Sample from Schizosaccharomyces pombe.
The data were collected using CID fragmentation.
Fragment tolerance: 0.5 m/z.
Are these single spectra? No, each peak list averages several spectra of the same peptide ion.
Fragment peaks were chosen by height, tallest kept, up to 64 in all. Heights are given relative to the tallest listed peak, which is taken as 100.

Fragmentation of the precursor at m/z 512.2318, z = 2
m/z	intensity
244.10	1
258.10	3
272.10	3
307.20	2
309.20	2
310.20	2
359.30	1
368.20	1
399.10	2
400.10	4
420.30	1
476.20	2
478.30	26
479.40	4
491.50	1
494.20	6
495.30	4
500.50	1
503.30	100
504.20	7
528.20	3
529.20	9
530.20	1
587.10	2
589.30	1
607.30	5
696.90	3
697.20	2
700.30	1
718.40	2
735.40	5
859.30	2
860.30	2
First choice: QC[+57.0215]QEPAYK
Match probability: 0.99
Mods: carbamidomethylation on C2
Molecular formula: C43H66N12O15S
Theoretical neutral mass: 1022.4491 Da
Bond coverage: 4 of 7
From protein: Probable serine hydroxymethyltransferase, cytosolic (SPAC24C9.12c, O13972)
Labelled peaks: {"prec-H2O++": 503.30, "y4": 478.30, "b4-NH3": 529.20, "y5": 607.30, "y6": 735.40, "b3-NH3": 400.10, "y4 iso1": 479.40, "b4-H2O": 528.20, "b2-NH3": 272.10, "y2": 310.20, "b7-NH3": 860.30, "b4-NH3 iso1": 530.20}